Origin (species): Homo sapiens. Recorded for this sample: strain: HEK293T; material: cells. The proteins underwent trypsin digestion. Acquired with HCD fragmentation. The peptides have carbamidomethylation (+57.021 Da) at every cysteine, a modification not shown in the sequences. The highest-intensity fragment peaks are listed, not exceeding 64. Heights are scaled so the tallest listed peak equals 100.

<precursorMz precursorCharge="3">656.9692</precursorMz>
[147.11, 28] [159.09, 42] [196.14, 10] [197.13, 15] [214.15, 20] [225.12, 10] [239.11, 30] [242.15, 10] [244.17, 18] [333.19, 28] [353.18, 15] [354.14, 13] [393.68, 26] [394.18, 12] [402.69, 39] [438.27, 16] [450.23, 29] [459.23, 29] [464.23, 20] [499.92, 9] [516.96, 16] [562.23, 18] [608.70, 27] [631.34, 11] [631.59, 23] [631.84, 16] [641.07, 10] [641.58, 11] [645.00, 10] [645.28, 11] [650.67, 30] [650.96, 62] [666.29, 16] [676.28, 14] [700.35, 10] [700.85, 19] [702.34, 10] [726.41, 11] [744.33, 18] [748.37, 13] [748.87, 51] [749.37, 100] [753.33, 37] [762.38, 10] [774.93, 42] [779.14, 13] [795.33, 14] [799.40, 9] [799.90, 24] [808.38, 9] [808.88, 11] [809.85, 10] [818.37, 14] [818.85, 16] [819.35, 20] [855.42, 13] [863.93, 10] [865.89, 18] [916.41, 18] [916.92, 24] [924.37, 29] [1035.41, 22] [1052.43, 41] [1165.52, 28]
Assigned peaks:
147.11 y1 +K
333.19 y2 +W
464.23 y3 +M
666.29 y5 +SD
795.33 y6 +E
924.37 y7 +E
1052.43 y8 +Q
1165.52 y9 +I
808.38 y13^2
865.89 y14^2 +D
916.41 y15^2 +T
239.11 b2 +HT
354.14 b3 +D
562.23 b5 +AH
676.28 b6 +N
402.69 b7^2 +K
459.23 b8^2 +I
753.33 b13^2
818.85 b14^2 +M
1035.41 y8-17
393.68 b7-18^2
394.18 b7-17^2
450.23 b8-18^2
744.33 b13-18^2
809.85 b14-18^2
650.96 precursor-18^3
214.15 internal IQ-28
242.15 internal IQ
159.09 imm W
808.88 y13^2 13C
819.35 b14^2 13C
916.92 y15^2 13C
Shortlist:
1. HTDAHNKIQEESDMWK	0.99
PTMs: none; Chemical formula: C83H125N25O29S; Explained intensity: 55%; Bond coverage: 13 of 15; Protein: Uncharacterized protein NKAPD1 (NKAPD1, Q6ZUT1); Protein's organism: Homo sapiens; Neutral mass: 1967.886 Da; Order taken from the database: A4-H5, S12-D13